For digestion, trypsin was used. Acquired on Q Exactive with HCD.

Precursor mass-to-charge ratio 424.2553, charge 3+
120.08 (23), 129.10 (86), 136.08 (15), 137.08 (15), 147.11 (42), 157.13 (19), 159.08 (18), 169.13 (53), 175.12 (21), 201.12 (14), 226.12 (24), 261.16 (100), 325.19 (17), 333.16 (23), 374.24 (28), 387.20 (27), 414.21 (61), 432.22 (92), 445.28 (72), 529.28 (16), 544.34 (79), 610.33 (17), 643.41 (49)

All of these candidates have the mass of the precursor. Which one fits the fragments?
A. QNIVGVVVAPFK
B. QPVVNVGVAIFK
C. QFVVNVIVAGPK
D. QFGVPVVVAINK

Candidate D: QFGVPVVVAINK. Count the b and y ions that match: 1 for A, 3 for B, 1 for C and 9 for D.

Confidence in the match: 0.99
Peak identities: 147.11 [y1], 261.16 [y2], 374.24 [y3], 445.28 [y4], 544.34 [y5], 643.41 [y6], 333.16 [b3], 432.22 [b4], 529.28 [b5], 129.10 [y1-H2O], 414.21 [b4-H2O], 610.33 [b6-H2O], 120.08 [imm F]